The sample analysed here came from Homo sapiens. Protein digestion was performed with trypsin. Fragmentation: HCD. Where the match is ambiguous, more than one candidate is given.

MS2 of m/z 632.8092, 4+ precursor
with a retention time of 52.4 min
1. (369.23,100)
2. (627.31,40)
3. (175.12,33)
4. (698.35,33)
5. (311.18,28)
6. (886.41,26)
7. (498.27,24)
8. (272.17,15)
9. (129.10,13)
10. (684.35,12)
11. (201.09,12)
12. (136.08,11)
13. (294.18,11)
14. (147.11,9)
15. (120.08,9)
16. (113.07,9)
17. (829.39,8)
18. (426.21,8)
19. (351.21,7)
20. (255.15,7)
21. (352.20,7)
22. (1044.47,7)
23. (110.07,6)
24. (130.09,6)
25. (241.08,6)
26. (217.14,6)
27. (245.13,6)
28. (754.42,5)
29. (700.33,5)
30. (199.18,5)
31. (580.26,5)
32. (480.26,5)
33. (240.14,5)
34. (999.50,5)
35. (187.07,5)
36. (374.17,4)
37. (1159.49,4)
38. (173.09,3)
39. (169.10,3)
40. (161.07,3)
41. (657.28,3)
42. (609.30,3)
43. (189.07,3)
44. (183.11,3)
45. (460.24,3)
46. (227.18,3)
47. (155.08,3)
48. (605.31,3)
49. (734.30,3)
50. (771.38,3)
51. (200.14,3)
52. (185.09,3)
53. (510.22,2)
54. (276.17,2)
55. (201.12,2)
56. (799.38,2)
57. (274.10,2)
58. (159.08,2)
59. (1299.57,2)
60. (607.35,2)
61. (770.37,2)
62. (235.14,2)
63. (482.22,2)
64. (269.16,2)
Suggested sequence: DPGRPFESSGEVSALLGMAEEPPR
Assignment confidence: 99%
Mods: none | Molecular formula: C108H170N30O38S | Calculated monoisotopic mass: 2527.2013 Da | Error: +2.5 ppm | Matched intensity: 77% | Protein match: Dynein axonemal assembly factor 8 (DNAAF8, Q8IYS4) | Taxon: Homo sapiens | Residues whose order the peaks leave open: D1-R4, P5-E7, S9-E11, V12-L15, L16-G17
Fragment matches: 369.23 = y3, 627.31 = y5, 175.12 = y1, 698.35 = y6, 311.18 = internal-PGR, 886.41 = b8, 498.27 = y4, 272.17 = y2, 684.35 = internal-PGRPFE, 201.09 = internal-AE, 120.08 = Imm-F, 829.39 = y7, 426.21 = b4, 351.21 = y3-H2O, 255.15 = y2-NH3, 352.20 = y3-NH3, 217.14 = internal-PF-CO, 245.13 = internal-PF, 199.18 = internal-LL-CO, 580.26 = b11++, 480.26 = y4-H2O, 999.50 = y9, 187.07 = internal-GE, 374.17 = internal-PFE, 1159.49 = b11, 173.09 = internal-AE-CO, 161.07 = internal-GM-CO, 609.30 = y5-H2O, 189.07 = internal-GM, 227.18 = internal-LL, 155.08 = internal-PG, 185.09 = a2, 799.38 = b7, 274.10 = internal-SGE, 159.08 = internal-SA